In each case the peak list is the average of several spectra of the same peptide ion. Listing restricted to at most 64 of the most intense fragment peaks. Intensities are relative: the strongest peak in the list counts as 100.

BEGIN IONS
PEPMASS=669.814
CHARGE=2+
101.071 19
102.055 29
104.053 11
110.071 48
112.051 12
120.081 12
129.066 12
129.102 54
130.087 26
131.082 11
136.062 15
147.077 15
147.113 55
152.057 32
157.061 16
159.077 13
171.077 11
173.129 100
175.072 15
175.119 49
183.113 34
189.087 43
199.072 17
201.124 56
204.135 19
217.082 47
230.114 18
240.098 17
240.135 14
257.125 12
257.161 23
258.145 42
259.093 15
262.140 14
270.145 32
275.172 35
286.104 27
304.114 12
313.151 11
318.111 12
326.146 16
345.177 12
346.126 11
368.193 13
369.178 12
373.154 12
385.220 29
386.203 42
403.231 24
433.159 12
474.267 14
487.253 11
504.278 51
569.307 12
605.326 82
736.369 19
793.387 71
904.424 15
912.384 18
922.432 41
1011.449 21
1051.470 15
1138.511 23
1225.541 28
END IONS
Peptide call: ISSEEGMTTQQK, probability 0.99
Elemental formula: C53H91N15O23S | Explained intensity: 75% | Backbone bonds with an ion: 11 of 11 | Organism: Escherichia coli | Residues the ladder does not order: none
Peak assignments: 147.113: y1; 275.172: y2; 403.231: y3; 504.278: y4; 605.326: y5; 736.369: y6; 793.387: y7; 922.432: y8; 1051.470: y9; 1138.511: y10; 1225.541: y11; 201.124: b2; 129.102: y1-H2O; 130.087: y1-NH3; 257.161: y2-H2O; 258.145: y2-NH3; 385.220: y3-H2O; 386.203: y3-NH3; 487.253: y4-NH3; 904.424: y8-H2O; 183.113: b2-H2O; 270.145: b3-H2O; 173.129: a2; 147.077: int SS-CO; 157.061: int SS-H2O; 175.072: int SS; 189.087: int SE-CO; 199.072: int SE-H2O; 217.082: int SE; 230.114: int TQ; 257.125: int QQ; 259.093: int EE; 286.104: int SSE-H2O; 304.114: int SSE; 318.111: int EGM; 346.126: int SEE; 433.159: int SSEE; 101.071: immonium Q; 102.055: immonium E; 104.053: immonium M

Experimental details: The sample was obtained from Escherichia coli. The data were collected using HCD fragmentation.